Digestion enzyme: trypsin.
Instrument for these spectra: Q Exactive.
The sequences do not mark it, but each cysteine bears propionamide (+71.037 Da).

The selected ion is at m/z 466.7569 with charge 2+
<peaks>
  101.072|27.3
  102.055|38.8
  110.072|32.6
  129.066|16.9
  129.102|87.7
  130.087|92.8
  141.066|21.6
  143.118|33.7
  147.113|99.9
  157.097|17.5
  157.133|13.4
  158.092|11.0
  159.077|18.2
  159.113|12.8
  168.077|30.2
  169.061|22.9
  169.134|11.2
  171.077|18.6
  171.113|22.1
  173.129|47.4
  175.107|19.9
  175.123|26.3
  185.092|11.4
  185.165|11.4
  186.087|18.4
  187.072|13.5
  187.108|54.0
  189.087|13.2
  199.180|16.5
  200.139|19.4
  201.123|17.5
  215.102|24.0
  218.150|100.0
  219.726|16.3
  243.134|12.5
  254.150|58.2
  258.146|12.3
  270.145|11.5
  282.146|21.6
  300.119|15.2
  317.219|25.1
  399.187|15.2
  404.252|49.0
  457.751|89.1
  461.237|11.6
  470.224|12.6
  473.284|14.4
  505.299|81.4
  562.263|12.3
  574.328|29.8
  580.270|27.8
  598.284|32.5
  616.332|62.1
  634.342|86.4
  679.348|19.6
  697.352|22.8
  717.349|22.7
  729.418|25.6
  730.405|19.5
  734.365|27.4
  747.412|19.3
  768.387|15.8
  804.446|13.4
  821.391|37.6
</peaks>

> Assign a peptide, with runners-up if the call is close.
QGIETSVAK (confidence 99%)

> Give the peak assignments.
101.072 (a1) | 102.055 (E immonium) | 129.102 (y1-H2O) | 130.087 (y1-NH3) | 143.118 (internal GI-CO) | 147.113 (y1) | 158.092 (a2) | 159.113 (internal SV-CO) | 168.077 (b2-H2O) | 169.061 (b2-NH3) | 171.077 (internal TS-H2O) | 171.113 (internal GI) | 186.087 (b2) | 187.108 (internal SV) | 189.087 (internal TS) | 200.139 (y2-H2O) | 201.123 (y2-NH3) | 218.150 (y2) | 243.134 (internal IE) | 258.146 (internal SVA) | 282.146 (b3-NH3) | 317.219 (y3) | 404.252 (y4) | 457.751 (p-H2O++) | 505.299 (y5) | 598.284 (b6-H2O) | 616.332 (y6-H2O) | 634.342 (y6) | 697.352 (b7-H2O) | 729.418 (y7-H2O) | 730.405 (y7-NH3) | 768.387 (b8-H2O) | 804.446 (y8)